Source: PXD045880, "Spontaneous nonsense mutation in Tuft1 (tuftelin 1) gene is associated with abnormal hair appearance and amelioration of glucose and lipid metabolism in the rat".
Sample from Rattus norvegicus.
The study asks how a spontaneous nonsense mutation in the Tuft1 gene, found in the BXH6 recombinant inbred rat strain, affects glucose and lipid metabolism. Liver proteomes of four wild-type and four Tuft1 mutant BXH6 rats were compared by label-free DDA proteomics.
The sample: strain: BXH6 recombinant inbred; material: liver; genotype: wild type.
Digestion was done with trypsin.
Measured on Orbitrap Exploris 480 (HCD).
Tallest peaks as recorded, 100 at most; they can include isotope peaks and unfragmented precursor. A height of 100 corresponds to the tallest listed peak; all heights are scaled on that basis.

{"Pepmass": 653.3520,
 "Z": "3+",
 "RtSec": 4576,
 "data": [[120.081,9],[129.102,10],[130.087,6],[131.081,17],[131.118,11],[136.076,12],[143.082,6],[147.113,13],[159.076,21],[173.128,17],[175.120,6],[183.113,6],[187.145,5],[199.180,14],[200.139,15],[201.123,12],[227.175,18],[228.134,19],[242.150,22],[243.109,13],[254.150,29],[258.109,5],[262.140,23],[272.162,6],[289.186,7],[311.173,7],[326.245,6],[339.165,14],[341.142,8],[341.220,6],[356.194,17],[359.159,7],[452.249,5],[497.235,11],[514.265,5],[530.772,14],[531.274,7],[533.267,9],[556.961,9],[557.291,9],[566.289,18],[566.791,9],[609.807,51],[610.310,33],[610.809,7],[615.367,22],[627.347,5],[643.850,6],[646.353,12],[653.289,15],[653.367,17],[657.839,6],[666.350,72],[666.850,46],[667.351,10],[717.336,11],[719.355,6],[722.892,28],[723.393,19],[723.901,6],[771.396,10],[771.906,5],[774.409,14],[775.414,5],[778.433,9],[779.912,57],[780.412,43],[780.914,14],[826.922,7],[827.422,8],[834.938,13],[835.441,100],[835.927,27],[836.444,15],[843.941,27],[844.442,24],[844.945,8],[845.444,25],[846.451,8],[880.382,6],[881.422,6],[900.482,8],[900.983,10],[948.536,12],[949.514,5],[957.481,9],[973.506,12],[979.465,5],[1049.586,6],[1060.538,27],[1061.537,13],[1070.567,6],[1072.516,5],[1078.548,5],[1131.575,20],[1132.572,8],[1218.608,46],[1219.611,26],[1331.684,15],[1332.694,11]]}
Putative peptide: ASLQNLLSASQAQLRDDK
Conf.: 0.99
PTMs: none; Formula: C81H140N26O30; Calculated monoisotopic mass: 1957.0229 Da; Error: +5.8 ppm; Matched intensity: 71%; Bond coverage: 15 of 17; From protein: Fumarylacetoacetase (Fah, P25093); Location: 83-100; Organism: Rattus norvegicus; Observed mass: 1957.034 Da
Assigned peaks: {"147.113": "y1+ +K", "262.140": "y2+ +D", "533.267": "y4+ +RD", "646.353": "y5+ +L", "774.409": "y6+ +Q", "845.444": "y7+ +A", "973.506": "y8+ +Q", "1060.538": "y9+ +S", "530.772": "y9++", "1131.575": "y10+ +A", "566.289": "y10++", "1218.608": "y11+ +S", "609.807": "y11++", "1331.684": "y12+ +L", "666.350": "y12++", "722.892": "y13++ +L", "779.912": "y14++ +N", "843.941": "y15++ +Q", "900.482": "y16++ +L", "159.076": "b2+ +AS", "272.162": "b3+ +L", "514.265": "b5+ +QN", "627.347": "b6+ +L", "129.102": "y1-H2O+", "130.087": "y1-NH3+", "359.159": "y3-H2O+", "657.839": "y12-NH3++", "771.396": "y14-NH3++", "834.938": "y15-H2O++", "254.150": "b3-H2O+", "497.235": "b5-NH3+", "131.081": "a2+", "173.128": "internal SL-CO", "183.113": "internal SL-H2O", "199.180": "internal LL-CO", "200.139": "internal NL-CO", "201.123": "internal SL", "227.175": "internal LL", "228.134": "internal NL", "242.150": "internal LQ", "243.109": "internal QN", "341.220": "internal NLL", "356.194": "internal LQN", "531.274": "y9++ M+1", "566.791": "y10++ M+1", "610.310": "y11++ M+1", "610.809": "y11++ M+2", "666.850": "y12++ M+1", "667.351": "y12++ M+2", "723.393": "y13++ M+1", "723.901": "y13++ M+2", "775.414": "y6+ M+1", "780.412": "y14++ M+1", "780.914": "y14++ M+2", "844.442": "y15++ M+1", "844.945": "y15++ M+2", "846.451": "y7+ M+1", "900.983": "y16++ M+1", "1061.537": "y9+ M+1", "1219.611": "y11+ M+1", "1332.694": "y12+ M+1"}
Probably co-isolated: AADTIGYPVMIR (2+, m/z 653.85): b2+ 143.082, y1+ 175.120, b3+ 258.109, y5+ 615.367, y6+ 778.433, y8+ 948.536, y9+ 1049.586, b11+ 1132.572